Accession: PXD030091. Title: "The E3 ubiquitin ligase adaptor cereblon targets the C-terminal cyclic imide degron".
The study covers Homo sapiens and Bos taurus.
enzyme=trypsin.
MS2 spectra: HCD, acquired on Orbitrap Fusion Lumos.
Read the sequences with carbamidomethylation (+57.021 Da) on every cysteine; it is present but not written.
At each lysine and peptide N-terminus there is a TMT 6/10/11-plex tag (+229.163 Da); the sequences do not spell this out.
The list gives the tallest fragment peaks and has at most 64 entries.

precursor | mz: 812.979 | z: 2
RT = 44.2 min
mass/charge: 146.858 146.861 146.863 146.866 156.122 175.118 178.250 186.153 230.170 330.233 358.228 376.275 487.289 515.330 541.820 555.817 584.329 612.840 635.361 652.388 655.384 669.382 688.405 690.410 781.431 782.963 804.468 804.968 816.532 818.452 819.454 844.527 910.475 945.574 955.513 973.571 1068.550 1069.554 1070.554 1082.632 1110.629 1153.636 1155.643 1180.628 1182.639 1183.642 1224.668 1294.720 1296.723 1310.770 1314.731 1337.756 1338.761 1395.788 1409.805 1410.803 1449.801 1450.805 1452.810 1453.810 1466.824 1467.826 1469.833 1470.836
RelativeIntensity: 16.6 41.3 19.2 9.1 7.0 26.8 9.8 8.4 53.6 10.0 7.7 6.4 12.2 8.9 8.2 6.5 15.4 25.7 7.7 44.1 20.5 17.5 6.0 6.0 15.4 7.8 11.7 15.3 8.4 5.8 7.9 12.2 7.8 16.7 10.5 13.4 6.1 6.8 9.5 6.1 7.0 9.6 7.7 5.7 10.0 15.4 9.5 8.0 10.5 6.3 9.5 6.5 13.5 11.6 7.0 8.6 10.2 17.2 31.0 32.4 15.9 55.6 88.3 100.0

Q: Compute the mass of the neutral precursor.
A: Mass (neutral) 1623.943 Da, computed as (m/z − 1.00728) × 2.

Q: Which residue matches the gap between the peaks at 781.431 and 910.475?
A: The peaks are 129.044 apart, matching glutamate (E) with residue mass 129.043.

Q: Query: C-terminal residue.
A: R = arginine.

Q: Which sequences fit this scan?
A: GAKEEHGGLIR
ID confidence: almost certain

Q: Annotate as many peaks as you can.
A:
175.12 → y1
230.17 → tag ion
330.23 → a2
358.23 → b2
487.29 → b5 2+
515.33 → y5
555.82 → b6 2+
584.33 → b7 2+
612.84 → b8 2+
635.36 → y6-NH3
652.39 → y6
669.38 → b9 2+
781.43 → y7
804.47 → precursor-NH3 2+
804.97 → precursor-NH3 2+ isotope
816.53 → a4
844.53 → b4
910.48 → y8
945.57 → a5
973.57 → b5
1082.63 → a6
1110.63 → b6
1224.67 → b8
1337.76 → b9
1338.76 → y10

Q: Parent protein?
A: Splicing factor U2AF 65 kDa subunit (U2AF2, P26368, Homo sapiens), residues 68 to 78 (other genes whose proteins hold it: 1).